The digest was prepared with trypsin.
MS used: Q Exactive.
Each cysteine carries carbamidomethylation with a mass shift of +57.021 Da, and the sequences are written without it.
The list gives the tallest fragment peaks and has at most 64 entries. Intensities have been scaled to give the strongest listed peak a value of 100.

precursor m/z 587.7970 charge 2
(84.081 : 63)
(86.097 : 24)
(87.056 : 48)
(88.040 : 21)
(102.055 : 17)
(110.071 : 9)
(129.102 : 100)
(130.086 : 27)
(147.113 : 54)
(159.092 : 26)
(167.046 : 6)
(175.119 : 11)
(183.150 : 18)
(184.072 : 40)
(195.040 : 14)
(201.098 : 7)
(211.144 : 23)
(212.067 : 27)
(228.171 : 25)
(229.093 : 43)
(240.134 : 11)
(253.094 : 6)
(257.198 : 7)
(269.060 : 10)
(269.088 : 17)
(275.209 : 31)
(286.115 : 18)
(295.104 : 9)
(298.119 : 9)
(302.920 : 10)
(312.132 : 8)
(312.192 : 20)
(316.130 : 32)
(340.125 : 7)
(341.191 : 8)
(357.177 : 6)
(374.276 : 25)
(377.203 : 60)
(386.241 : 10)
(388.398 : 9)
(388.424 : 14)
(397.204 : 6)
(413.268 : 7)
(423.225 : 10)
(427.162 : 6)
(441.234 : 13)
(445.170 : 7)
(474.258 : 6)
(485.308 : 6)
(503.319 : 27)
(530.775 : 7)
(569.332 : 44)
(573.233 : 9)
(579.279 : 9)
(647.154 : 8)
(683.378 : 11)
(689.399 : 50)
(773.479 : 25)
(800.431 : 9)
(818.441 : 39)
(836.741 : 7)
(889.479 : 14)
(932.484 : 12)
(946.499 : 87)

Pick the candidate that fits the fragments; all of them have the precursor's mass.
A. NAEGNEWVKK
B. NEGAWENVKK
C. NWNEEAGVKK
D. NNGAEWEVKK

D

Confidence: 0.99
Matched peaks: 84.081 = imm. K-NH3, 87.056 = a1, 102.055 = imm. E, 129.102 = y1-H2O, 130.086 = y1-NH3, 147.113 = y1, 159.092 = imm. W, 201.098 = a2, 212.067 = b2-NH3, 228.171 = internal VK, 229.093 = b2, 257.198 = y2-H2O, 269.088 = b3-NH3, 275.209 = y2, 286.115 = b3, 298.119 = internal EW-H2O, 316.130 = internal EW, 340.125 = b4-NH3, 374.276 = y3, 427.162 = internal EWE-H2O, 445.170 = internal EWE, 485.308 = y4-H2O, 503.319 = y4, 530.775 = y9++, 579.279 = precursor-NH3++, 689.399 = y5, 800.431 = y6-H2O, 818.441 = y6, 889.479 = y7, 946.499 = y8